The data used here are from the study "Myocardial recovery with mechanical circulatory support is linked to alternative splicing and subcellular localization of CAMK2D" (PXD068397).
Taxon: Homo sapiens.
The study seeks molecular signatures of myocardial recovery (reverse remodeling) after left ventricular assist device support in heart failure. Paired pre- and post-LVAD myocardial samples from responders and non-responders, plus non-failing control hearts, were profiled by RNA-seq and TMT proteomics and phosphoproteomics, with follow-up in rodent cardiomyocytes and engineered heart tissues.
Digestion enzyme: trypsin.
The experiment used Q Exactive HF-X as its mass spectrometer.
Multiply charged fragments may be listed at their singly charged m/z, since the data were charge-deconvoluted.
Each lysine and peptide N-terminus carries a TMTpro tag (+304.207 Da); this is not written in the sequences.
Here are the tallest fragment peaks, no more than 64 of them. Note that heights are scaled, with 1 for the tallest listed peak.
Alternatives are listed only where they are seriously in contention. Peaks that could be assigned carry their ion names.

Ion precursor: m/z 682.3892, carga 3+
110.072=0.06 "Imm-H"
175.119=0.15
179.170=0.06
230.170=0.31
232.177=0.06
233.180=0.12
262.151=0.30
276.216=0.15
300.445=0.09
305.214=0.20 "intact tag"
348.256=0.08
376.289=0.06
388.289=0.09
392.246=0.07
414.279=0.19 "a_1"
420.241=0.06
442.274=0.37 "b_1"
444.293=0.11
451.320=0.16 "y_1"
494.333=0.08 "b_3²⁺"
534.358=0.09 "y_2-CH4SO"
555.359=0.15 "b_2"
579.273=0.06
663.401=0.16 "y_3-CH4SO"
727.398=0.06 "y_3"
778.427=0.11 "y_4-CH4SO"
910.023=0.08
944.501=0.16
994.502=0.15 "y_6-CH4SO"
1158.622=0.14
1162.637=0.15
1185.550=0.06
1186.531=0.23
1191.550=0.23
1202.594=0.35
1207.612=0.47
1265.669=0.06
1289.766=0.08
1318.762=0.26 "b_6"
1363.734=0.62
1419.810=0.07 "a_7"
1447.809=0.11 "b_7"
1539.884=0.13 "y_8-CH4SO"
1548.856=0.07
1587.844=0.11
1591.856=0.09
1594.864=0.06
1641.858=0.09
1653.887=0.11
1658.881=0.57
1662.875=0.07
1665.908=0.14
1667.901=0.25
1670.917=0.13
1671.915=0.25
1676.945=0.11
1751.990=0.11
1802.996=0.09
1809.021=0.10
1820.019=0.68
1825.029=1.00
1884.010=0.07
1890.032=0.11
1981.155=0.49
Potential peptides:
1) HLKSEDEM[+15.9949]K (90%)
Modified residues: oxidation on M8
Chemical formula: C70[13C]21H152N16[15N]6O27S
Monoisotopic mass: 2044.1445 Da
Precursor error: +0.6 ppm
From protein: Myoglobin (MB, P02144)
Residues: 49-57
Taxon: Homo sapiens
Measured neutral mass: 2044.146 Da
Residues whose order the peaks leave open: S4-D6